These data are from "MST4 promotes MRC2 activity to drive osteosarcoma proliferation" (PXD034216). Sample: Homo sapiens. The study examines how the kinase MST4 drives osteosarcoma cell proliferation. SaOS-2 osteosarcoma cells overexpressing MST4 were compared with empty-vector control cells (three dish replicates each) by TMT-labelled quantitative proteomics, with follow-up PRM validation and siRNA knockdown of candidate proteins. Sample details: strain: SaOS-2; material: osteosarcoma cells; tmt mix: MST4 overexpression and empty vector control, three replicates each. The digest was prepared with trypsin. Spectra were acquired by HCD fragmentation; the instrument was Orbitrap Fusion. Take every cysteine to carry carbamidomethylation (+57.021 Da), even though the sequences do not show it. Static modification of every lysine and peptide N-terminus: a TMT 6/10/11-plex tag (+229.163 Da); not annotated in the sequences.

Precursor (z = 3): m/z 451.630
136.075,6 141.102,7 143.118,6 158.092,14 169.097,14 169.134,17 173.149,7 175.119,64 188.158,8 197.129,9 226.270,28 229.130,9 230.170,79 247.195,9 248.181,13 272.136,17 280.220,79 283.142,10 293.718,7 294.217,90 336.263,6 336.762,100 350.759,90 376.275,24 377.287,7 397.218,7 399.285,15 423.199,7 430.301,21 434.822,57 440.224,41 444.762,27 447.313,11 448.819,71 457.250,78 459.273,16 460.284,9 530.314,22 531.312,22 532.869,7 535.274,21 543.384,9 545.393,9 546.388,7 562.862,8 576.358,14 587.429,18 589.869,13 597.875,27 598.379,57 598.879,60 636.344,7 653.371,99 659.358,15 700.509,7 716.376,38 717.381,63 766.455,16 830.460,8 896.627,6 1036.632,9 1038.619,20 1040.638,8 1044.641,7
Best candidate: KIPVPANR, very high
Theoretical neutral mass: 1351.8705 Da; Cleavages seen: 6 of 7; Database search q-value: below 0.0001; Protein match: RNA-binding protein PNO1 (PNO1, Q9NRX1); Location: 77-84; Species: Homo sapiens; Order not fixed by the main ion series: P5-A6
Peak annotations:
158.092,y1-NH3
175.119,y1
229.130,y4^2
230.170,tag ion
272.136,y2-NH3
283.142,int. PAN
294.217,b1^2
350.759,b2^2
399.285,b3^2
440.224,y4-NH3
448.819,b4^2
457.250,y4
532.869,b6^2
587.429,b1
636.344,y6-NH3
653.371,y6
700.509,b2
766.455,y7
896.627,b4